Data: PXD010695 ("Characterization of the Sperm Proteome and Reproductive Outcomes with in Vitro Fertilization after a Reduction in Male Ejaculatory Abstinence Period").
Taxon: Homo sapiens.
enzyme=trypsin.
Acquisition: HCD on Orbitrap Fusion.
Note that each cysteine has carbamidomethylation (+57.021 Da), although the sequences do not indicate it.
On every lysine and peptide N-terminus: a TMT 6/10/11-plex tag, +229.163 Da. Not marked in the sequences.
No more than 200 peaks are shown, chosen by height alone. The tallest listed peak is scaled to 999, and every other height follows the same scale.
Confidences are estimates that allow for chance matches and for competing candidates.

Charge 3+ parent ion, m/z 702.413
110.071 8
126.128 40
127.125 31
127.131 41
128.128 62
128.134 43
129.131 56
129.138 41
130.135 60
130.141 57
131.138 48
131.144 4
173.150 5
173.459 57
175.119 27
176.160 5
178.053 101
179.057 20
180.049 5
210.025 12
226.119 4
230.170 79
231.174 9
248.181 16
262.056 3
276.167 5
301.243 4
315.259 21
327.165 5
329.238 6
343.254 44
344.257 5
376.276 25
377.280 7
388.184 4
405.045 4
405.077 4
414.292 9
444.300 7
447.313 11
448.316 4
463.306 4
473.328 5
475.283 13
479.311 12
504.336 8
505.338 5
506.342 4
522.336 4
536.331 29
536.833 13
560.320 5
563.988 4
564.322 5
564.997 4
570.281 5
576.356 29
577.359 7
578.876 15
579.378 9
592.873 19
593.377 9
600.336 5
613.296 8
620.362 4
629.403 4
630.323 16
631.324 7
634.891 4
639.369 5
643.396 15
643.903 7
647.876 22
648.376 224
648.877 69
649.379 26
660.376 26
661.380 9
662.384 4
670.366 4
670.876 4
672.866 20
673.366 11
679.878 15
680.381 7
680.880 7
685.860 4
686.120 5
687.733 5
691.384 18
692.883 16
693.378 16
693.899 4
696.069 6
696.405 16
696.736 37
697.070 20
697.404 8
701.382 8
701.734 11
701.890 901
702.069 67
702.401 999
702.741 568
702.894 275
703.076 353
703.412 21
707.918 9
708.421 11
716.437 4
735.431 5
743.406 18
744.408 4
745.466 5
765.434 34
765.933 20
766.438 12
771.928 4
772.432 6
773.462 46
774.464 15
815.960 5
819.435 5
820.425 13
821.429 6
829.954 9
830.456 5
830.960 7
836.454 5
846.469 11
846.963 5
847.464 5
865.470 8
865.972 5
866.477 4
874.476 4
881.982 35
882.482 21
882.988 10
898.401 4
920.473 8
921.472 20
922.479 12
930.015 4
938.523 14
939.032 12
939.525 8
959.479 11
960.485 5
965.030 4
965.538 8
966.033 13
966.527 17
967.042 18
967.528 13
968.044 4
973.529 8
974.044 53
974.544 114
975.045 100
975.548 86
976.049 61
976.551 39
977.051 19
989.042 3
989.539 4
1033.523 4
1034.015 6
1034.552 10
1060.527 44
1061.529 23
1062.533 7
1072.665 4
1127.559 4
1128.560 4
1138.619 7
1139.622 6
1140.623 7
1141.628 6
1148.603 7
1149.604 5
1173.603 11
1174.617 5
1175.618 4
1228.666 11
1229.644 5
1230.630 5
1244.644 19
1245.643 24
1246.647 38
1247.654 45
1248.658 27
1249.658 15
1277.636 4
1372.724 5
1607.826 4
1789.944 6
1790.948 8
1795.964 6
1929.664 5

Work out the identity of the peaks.
376.276 → y1 +K
447.313 → y2 +A
576.356 → y3 +E
691.384 → y4 +D
820.425 → y5 +E
921.472 → y6 +T
1034.552 → y7 +I
1148.603 → y8 +N
1277.636 → y9 +E
846.469 → y11^2 +GK
881.982 → y12^2 +A
343.254 → b1 +L
414.292 → b2 +A
479.311 → b5^2 +GKE
536.331 → b6^2 +N
592.873 → b7^2 +I
643.396 → b8^2 +T
707.918 → b9^2 +E
765.434 → b10^2 +D
829.954 → b11^2 +E
865.470 → b12^2 +A
630.323 → y9-H2O^2
315.259 → a1
696.405 → p-H2O^3
696.736 → p-NH3^3
230.170 → whole tag
126.128 → reporter
127.125 → reporter
127.131 → reporter
128.128 → reporter
128.134 → reporter
129.131 → reporter
129.138 → reporter
130.135 → reporter
130.141 → reporter
131.138 → reporter
131.144 → reporter
231.174 → whole tag+i
344.257 → b1+i
377.280 → y1+i
448.316 → y2+i
536.833 → b6^2+i
577.359 → y3+i
593.377 → b7^2+i
643.903 → b8^2+i
697.070 → p-NH3^3+i
697.404 → p-NH3^3+2i
708.421 → b9^2+i
765.933 → b10^2+i
766.438 → b10^2+2i
821.429 → y5+i
830.456 → b11^2+i
830.960 → b11^2+2i
846.963 → y11^2+i
847.464 → y11^2+2i
865.972 → b12^2+i
866.477 → b12^2+2i
882.482 → y12^2+i
882.988 → y12^2+2i
922.479 → y6+i
1149.604 → y8+i

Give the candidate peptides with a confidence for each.
LAGKENITEDEAK
Estimated probability: 0.90